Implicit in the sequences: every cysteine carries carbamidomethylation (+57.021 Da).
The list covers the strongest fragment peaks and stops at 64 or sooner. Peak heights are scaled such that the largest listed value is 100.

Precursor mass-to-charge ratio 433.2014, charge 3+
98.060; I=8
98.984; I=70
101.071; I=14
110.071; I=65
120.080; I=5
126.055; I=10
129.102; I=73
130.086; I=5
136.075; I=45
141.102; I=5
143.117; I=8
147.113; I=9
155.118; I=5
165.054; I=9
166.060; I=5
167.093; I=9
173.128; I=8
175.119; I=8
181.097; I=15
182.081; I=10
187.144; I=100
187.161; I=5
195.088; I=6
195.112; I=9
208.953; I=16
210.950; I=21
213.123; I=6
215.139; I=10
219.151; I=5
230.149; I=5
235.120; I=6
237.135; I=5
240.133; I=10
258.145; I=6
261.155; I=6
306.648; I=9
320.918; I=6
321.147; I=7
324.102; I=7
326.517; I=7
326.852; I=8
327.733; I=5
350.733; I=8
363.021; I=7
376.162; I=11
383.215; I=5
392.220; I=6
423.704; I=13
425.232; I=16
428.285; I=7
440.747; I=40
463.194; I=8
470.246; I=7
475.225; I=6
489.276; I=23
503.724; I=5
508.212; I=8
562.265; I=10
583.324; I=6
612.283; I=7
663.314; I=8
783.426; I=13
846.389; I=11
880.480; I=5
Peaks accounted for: 182.08: y1, 376.16: y3, 475.23: y4, 612.28: y5, 306.65: y5^2+, 846.39: y7, 423.70: y7^2+, 503.72: y8^2+, 110.07: immonium H, 136.08: immonium Y
Best candidate: KYCPHHVGHY (confidence 85%)
PTMs: only the fixed ones
Elemental formula: C59H80N18O14S
Mass error: +0.1 ppm
Bond coverage: 6 of 9
Order not shown by the fragments: K1-Y2, P4-H5, G8-H9

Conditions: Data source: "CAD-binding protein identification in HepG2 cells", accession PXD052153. The sample material stems from Homo sapiens. Experimental condition: strain: HepG2; material: cell lysate; genotype: stable expression of FLAG-tagged CAD; treatment: pull-down with bait FLAG-CAD; extract: anti-FLAG M2 affinity purification, on-bead tryptic digest. The proteins were cleaved with trypsin. The measurements used Q Exactive as the mass spectrometer and HCD for fragmentation.